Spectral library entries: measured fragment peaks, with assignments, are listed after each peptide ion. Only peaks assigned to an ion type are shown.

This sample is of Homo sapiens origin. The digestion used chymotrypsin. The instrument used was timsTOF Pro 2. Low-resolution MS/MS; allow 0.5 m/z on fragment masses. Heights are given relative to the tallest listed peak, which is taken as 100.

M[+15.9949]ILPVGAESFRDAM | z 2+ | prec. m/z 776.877
233.16 <11> a2,
261.16 <20> b2,
346.24 <9> a3,
356.23 <5> b3-H2O,
374.24 <100> b3,
375.24 <25> b3 M+1,
471.29 <3> b4,
492.25 <3> y4,
542.36 <9> a5,
570.36 <13> b5,
571.36 <4> b5 M+1,
590.30 <31> y11^2,
627.38 <4> b6,
646.84 <35> y12^2,
698.41 <8> b7,
708.38 <4> y6-H2O,
726.34 <5> y6,
767.89 <12> p-H2O^2,
909.43 <4> y8-NH3,
926.40 <4> y8,
983.41 <17> y9,
1179.52 <81> y11,
1180.53 <31> y11 M+1,
1292.62 <6> y12
Match confidence: secure, 99%

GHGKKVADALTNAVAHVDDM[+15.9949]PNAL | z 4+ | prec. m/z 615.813
397.25 <15> b8^2 or y4-NH3,
414.27 <34> y4,
432.76 <15> b9^2,
489.31 <66> b10^2,
596.85 <58> b12^2,
607.38 <13> b6,
632.36 <82> b13^2,
634.68 <57> y12^2,
678.43 <16> b7,
681.89 <16> b14^2,
683.02 <100> b20^3 or y13-H2O^2,
717.41 <12> b15^2,
892.98 <12> b18^2,
950.98 <78> b19^2
Match confidence: secure, 99%

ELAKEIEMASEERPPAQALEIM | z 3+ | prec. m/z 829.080
243.17 <4> b2,
263.17 <9> y2,
314.20 <10> b3,
392.21 <11> y3,
442.30 <3> b4,
505.30 <6> y4,
553.32 <4> b5-H2O,
637.33 <9> b17^3,
661.01 <31> b18^3,
698.70 <25> b19^3,
741.72 <37> b20^3,
758.88 <15> b13^2,
955.97 <15> b17^2,
969.50 <4> y9,
990.98 <30> b18^2,
1047.52 <32> b19^2,
1112.54 <100> b20^2,
1169.07 <11> b21^2
Match confidence: secure, 99%

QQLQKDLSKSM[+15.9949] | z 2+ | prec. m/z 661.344
353.21 <4> b3-NH3,
381.21 <4> y3,
468.24 <8> y4,
652.36 <100> p-H2O^2,
696.34 <5> y6,
824.42 <24> y7,
825.42 <7> y7 M+1,
854.47 <5> b7,
941.50 <8> b8,
1065.55 <5> y9,
1069.59 <7> b9
Match confidence: secure, 99%

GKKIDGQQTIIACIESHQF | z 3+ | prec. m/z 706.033
431.26 <10> y3,
478.80 <8> b9^2,
518.30 <19> y4,
519.27 <8> y4 M+1,
535.33 <79> b10^2,
591.87 <56> b11^2,
627.39 <10> b12^2,
630.30 <9> y5-NH3,
631.38 <9> y11^2,
647.30 <31> y5,
735.43 <9> b14^2,
760.39 <9> y6,
863.39 <39> y7,
864.37 <14> y7 M+1,
911.98 <12> b17^2,
934.41 <100> y8,
935.41 <15> y8 M+1,
1047.48 <22> y9,
1048.48 <9> y9 M+1,
1160.55 <12> y10
Match confidence: secure, 99%

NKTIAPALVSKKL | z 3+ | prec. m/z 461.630
226.15 <7> b2-NH3,
243.18 <10> b2,
260.23 <10> y2,
326.22 <6> b3-H2O,
344.22 <12> b3 or y6^2,
388.32 <10> y3,
428.32 <36> y8^2,
439.30 <8> b4-H2O,
457.30 <15> b4,
463.83 <14> y9^2,
475.35 <74> y4,
476.36 <21> y4 M+1,
500.34 <10> a5,
510.33 <19> b5-H2O,
520.37 <7> y10^2,
528.34 <85> b5,
529.34 <39> b5 M+1,
556.40 <11> y5-H2O,
570.89 <13> y11^2,
574.42 <100> y5,
575.42 <31> y5 M+1,
678.41 <9> b7-H2O,
687.49 <49> y6,
688.49 <13> y6 M+1,
696.42 <82> b7,
697.42 <25> b7 M+1,
758.53 <44> y7,
759.53 <19> y7 M+1,
809.50 <25> b8,
810.50 <9> b8 M+1,
855.57 <28> y8,
926.61 <15> y9,
927.62 <5> y9 M+1
Match confidence: secure, 99%